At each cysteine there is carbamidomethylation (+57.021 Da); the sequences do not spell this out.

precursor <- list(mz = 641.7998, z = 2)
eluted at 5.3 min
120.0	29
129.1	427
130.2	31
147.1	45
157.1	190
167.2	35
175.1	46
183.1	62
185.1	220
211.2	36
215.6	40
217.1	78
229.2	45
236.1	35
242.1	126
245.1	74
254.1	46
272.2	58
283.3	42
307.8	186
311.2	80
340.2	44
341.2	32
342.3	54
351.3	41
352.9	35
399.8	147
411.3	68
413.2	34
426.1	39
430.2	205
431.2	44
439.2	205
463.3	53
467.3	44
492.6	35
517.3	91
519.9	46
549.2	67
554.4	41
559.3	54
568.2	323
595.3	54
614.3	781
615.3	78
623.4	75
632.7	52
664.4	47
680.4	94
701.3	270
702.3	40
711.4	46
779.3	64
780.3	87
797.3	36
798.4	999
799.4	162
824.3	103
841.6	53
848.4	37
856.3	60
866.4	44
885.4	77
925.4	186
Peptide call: FPLTCDGCGKK, 90%
PTMs: only the fixed ones; Chemical formula: C54H87N15O17S2; Error: +0.4 ppm; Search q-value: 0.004; Neutral mass: 1281.585 Da; Residues the ladder does not order: G7-K10
Assignments:
* 129.1 = y1-H2O+
* 147.1 = y1+
* 217.1 = a2+
* 245.1 = b2+
* 340.2 = b3-H2O+
* 549.2 = y5+
* 568.2 = y10++
* 664.4 = y6+
* 824.3 = y7+
* 925.4 = y8+

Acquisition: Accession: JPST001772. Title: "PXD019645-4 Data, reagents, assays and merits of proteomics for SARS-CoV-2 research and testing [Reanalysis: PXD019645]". Enzyme used for proteolysis: trypsin. Data acquired on Orbitrap Fusion Lumos. MS2 resolution: low (0.5 m/z tolerance).